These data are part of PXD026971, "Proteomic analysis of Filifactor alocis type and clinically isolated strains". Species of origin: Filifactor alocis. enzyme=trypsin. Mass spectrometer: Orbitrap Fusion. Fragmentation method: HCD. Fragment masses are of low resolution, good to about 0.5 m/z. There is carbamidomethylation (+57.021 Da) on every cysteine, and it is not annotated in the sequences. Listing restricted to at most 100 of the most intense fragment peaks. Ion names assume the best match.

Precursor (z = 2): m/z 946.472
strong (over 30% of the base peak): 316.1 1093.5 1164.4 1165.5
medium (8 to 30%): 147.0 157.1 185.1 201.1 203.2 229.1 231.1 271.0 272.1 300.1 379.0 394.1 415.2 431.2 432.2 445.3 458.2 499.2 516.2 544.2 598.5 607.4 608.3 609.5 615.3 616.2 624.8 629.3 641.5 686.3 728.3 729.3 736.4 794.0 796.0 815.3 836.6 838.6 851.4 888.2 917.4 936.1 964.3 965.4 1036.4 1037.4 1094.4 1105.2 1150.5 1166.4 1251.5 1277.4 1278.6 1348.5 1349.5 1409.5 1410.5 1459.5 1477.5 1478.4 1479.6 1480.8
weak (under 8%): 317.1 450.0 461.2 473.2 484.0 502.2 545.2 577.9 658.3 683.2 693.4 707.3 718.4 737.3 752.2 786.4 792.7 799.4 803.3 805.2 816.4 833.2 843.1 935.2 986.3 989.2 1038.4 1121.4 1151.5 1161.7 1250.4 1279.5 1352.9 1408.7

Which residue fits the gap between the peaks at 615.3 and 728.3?
Gap 113.0: leucine or isoleucine (L/I), residue mass 113.1.

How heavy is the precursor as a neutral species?
Take the m/z, subtract 1.00728, multiply what remains by 2, and you get 1890.929 Da.

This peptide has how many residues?
It has 17 residues.

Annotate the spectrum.
147.0 = y1 +K | 379.0 = y3 +TM | 607.4 = y5 +DL | 736.4 = y6 +E | 851.4 = y7 +D | 964.3 = y8 +L | 1093.5 = y9 +E | 1164.4 = y10 +A | 1277.4 = y11 +I | 1348.5 = y12 +A | 1477.5 = y13 +E | 185.1 = b2 +AI | 316.1 = b3 +M | 415.2 = b4 +V | 544.2 = b5 +E | 615.3 = b6 +A | 728.3 = b7 +I | 799.4 = b8 +A | 833.2 = y7-H2O | 1459.5 = y13-H2O | 157.1 = a2 | 516.2 = a5 | 616.2 = b6 M+1 | 965.4 = y8 M+1 | 1165.5 = y10 M+1 | 1278.6 = y11 M+1 | 1349.5 = y12 M+1 | 1478.4 = y13 M+1

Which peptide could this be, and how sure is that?
AIMVEAIAELDEDLTMK - almost certain, 99%

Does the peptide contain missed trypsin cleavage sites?
No missed cleavages.

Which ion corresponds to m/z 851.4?
What appears at m/z 851.4 is y7, namely the last 7 residues (DEDLTMK), charge 1+.

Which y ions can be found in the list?
y1, y3, y5, y6, y7, y8, y9, y10, y11, y12 and y13.

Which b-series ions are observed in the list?
b2, b3, b4, b5, b6, b7 and b8.